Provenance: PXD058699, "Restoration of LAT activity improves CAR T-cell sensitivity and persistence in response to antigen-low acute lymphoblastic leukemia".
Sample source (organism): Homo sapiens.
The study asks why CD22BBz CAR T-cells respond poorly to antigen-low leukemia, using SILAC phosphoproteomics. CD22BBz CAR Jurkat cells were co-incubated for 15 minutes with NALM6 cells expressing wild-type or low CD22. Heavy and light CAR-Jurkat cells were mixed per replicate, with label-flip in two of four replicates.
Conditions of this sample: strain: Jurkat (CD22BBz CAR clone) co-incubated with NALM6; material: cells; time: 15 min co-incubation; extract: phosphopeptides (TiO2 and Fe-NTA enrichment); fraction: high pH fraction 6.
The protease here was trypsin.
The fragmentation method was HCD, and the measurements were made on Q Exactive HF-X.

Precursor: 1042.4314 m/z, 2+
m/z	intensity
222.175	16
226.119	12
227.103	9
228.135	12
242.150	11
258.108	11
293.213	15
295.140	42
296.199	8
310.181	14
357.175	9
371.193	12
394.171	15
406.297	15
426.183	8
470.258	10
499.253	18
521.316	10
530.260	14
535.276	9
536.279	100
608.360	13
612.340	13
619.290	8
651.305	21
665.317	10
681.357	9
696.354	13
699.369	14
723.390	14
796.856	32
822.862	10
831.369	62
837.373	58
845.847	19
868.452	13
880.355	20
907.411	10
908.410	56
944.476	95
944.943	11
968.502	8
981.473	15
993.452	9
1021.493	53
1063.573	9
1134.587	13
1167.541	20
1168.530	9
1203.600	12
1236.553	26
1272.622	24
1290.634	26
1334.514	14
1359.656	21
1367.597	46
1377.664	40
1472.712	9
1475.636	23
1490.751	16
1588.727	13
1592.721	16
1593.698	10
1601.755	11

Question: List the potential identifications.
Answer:
1. LLS(ph)PQMS(ph)GEEEDSDLAAK(+4), firm, 99%

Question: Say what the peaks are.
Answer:
- y2, 222.175
- y3, 293.213
- y4, 406.297
- y5, 521.316
- y6, 608.360
- y7, 723.390
- y9, 981.473
- y11, 1167.541
- y12, 1334.514
- y15(2+), 845.847
- b3, 394.171
- b5, 619.290
- y12-98, 1236.553
- y13-98, 1367.597
- y15-98, 1592.721
- y15-98(2+), 796.856
- y16-98(2+), 880.355
- b3-98, 296.199
- p-98(2+), 993.452
- DLAA internal, 371.193